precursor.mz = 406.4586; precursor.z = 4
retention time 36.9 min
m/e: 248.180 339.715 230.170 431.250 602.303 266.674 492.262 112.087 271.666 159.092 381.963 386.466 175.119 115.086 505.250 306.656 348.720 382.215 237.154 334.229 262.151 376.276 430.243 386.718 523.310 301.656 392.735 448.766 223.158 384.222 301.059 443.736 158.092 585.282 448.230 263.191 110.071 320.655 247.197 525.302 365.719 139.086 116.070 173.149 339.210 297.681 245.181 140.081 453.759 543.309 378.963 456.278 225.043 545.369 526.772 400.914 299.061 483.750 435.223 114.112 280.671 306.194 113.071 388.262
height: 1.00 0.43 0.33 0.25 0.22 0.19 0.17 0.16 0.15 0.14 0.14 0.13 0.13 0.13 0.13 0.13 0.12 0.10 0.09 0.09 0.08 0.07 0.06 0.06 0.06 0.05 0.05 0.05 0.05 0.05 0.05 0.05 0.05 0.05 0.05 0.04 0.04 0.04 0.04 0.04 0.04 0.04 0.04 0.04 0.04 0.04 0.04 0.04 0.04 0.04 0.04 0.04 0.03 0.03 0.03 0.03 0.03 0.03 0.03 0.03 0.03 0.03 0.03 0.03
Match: [+229.1629]-SRS[+79.9663]PQRPGWSR
Probability correct: 0.99
Alternatives: none found
Elemental formula: C63[13C]4H109N23[15N]O21P; Monoisotopic mass: 1621.8041 Da; Precursor error: +0.7 ppm; Intensity explained: 38%; Bonds covered: 8 of 10; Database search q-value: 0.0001; Protein match: Serine/arginine repetitive matrix protein 2 (SRRM2, Q9UQ35); Protein positions: 534-544
Assignments: {"112.087": "Imm-R-NH3", "158.092": "y1-NH3+", "159.092": "Imm-W", "175.119": "y1+", "230.170": "whole tag", "237.154": "b2++", "262.151": "y2+", "271.666": "b3-H3PO4++", "301.656": "y5++", "320.655": "b3++", "381.963": "p-H3PO4++++", "382.215": "p-H3PO4++++ 13C", "384.222": "b5-H3PO4++", "435.223": "y7-NH3++", "443.736": "y7++", "448.230": "y3+", "456.278": "b2-NH3+", "483.750": "y8-NH3++", "492.262": "y8++", "505.250": "y4+", "526.772": "y9-H3PO4++", "585.282": "y5-NH3+", "602.303": "y5+"}

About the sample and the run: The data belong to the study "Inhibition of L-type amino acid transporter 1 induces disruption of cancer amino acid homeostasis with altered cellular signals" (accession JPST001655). Sample organism: Homo sapiens. Sample details: material: biliary tract cancer cells; strain: KKU-100; time: 15 min; extract: Fe(III)-IMAC phosphopeptide enrichment. For digestion, trypsin was used. Measured on Q Exactive.